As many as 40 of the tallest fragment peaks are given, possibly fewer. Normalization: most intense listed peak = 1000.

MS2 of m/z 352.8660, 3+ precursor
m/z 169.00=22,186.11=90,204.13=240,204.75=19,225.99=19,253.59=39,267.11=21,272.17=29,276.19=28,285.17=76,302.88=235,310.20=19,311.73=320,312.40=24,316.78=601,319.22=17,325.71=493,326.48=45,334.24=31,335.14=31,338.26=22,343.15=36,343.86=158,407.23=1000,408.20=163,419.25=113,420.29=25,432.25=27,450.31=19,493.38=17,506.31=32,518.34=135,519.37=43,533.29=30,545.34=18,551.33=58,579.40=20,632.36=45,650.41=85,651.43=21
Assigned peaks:
204.13: y3++
276.19: b6++
316.78: b7-H2O++
325.71: b7++
407.23: y3+
408.20: y3+ M+1
432.25: b5-H2O+
450.31: b5+
506.31: y4+
533.29: b6-H2O+
551.33: b6+
632.36: b7-H2O+
650.41: b7+
651.43: b7+ M+1
Rank 1: GAHIATVPYK (90%)
Chemical formula: C49H77N13O13; Precursor error: -0.2 ppm; Cleavages seen: 3 of 9; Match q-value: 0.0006; Organism: Thermaerobacillus caldiproteolyticus; Measured neutral mass: 1055.576 Da

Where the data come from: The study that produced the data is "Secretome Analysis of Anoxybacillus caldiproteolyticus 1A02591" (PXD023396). Organism: Thermaerobacillus caldiproteolyticus. Sample conditions: strain: 1A02591; material: culture supernatant (secretome); medium: casein medium (0.3% casein, 0.2% yeast extract, artificial seawater, pH 7.5); time: 12 h growth at 55°C; extract: TCA/acetone precipitated proteins, trypsin digest; genome: JAEILW000000000. Proteolytic enzyme: trypsin. Setup: LTQ Orbitrap Elite, CID. Fragment masses are of low resolution, good to about 0.5 m/z.